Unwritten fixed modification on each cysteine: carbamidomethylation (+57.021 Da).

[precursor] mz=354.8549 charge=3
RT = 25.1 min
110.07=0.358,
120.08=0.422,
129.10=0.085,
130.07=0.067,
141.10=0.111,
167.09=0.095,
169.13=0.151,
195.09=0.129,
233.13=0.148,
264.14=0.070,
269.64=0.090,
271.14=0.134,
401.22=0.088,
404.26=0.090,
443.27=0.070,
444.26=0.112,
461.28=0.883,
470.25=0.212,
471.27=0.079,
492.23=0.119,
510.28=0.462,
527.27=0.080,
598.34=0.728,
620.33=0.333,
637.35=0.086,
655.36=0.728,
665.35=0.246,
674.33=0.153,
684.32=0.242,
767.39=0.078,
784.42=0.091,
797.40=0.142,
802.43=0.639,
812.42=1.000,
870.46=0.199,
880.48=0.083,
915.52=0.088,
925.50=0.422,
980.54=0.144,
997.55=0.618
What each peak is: 404.26 -> y3 +TRK; 461.28 -> y4 +G; 598.34 -> y5 +H; 655.36 -> y6 +G; 802.43 -> y7 +F; 915.52 -> y8 +L; 129.10 -> y1-18; 443.27 -> y4-18; 444.26 -> y4-17; 637.35 -> y6-18; 784.42 -> y7-18; 401.22 -> b4-64; 233.13 -> a2; 167.09 -> int GH-28; 195.09 -> int GH; 110.07 -> Imm-H; 120.08 -> Imm-F
Hits:
1. M(ox)LFGHGTRK | 99%
Modifications: oxidation on M1; Matched intensity: 48%; Bonds covered: 6 of 8

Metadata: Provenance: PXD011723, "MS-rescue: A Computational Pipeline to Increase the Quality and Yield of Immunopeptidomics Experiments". Origin (species): Homo sapiens. Immunopeptidomics of the Jurkat T-cell leukemia line, in which HLA class I peptides were isolated after cell lysis with different detergents at concentrations above or below their critical micelle concentration. The data serve to test a computational pipeline that refines peptide-spectrum assignment using the HLA allele binding specificities of the cell line. Sample preparation did not include digestion with a protease. The instrument in this experiment was Orbitrap Fusion Lumos.